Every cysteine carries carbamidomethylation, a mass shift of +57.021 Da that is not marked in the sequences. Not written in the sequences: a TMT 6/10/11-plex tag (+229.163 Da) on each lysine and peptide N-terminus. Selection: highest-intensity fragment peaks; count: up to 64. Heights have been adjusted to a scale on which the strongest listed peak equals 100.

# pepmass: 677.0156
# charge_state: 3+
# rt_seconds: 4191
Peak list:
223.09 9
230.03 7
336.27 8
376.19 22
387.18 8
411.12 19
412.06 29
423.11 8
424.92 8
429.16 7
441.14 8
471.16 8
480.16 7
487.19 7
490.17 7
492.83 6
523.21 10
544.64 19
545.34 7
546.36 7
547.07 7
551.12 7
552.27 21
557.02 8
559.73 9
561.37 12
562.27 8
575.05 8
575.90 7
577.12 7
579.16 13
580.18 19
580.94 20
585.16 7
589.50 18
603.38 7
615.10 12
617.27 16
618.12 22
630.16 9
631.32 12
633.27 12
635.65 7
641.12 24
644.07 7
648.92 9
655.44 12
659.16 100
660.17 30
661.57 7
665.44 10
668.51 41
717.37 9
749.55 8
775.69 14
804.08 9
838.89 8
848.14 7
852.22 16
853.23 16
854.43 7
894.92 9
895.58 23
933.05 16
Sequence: SADFVVESIGSEVGSLGF 0.90
Modified residues: only the fixed ones; Calculated mass: 2028.0254 Da; Explained intensity: 18%; Organism: Homo sapiens; Cleavage: one end was not made by the enzyme; Order taken from the database: S1-V5, V6-I9, G17-F18
Assigned peaks:
- 223.09: y2
- 336.27: y3
- 423.11: y4
- 480.16: y5
- 579.16: y6
- 852.22: y9
- 749.55: b5
- 589.50: b9(2+)
- 618.12: b10(2+)
- 661.57: b11(2+)
- 775.69: b13(2+)
- 804.08: b14(2+)
- 561.37: y6-H2O

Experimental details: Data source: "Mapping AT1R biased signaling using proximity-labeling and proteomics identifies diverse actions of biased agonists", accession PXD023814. organism=Homo sapiens. Recorded for this sample: material: cells (streptavidin-enriched proximity-labeled proteins); genotype: doxycycline-inducible AT1R-APEX overexpression; extract: biotin-streptavidin enrichment; method: TMT multiplexed labeling, Orbitrap. Enzyme used for proteolysis: trypsin. Fragmentation was carried out by CID. Fragment tolerance: 0.5 m/z.